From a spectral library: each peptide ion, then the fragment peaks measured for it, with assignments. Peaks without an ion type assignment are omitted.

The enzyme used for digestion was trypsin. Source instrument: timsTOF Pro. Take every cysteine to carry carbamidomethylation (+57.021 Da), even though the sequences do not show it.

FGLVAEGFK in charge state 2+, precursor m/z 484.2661
• pico m/z 258.109, int. 4 [internal AEG]
• pico m/z 270.181, int. 7 [internal GLV]
• pico m/z 276.172, int. 3 [y2-H2O]
• pico m/z 294.182, int. 10 [y2]
• pico m/z 318.178, int. 8 [b3]
• pico m/z 351.203, int. 27 [y3]
• pico m/z 357.177, int. 4 [internal VAEG]
• pico m/z 462.237, int. 9 [y4-H2O]
• pico m/z 480.246, int. 29 [y4]
• pico m/z 533.273, int. 5 [y5-H2O]
• pico m/z 551.282, int. 100 [y5]
• pico m/z 632.341, int. 3 [y6-H2O]
• pico m/z 650.352, int. 75 [y6]
• pico m/z 656.342, int. 2 [b7-H2O]
• pico m/z 674.353, int. 2 [b7]
• pico m/z 745.423, int. 2 [y7-H2O]
• pico m/z 763.433, int. 49 [y7]
• pico m/z 802.448, int. 2 [y8-H2O]
• pico m/z 820.459, int. 85 [y8]
Probability: 0.99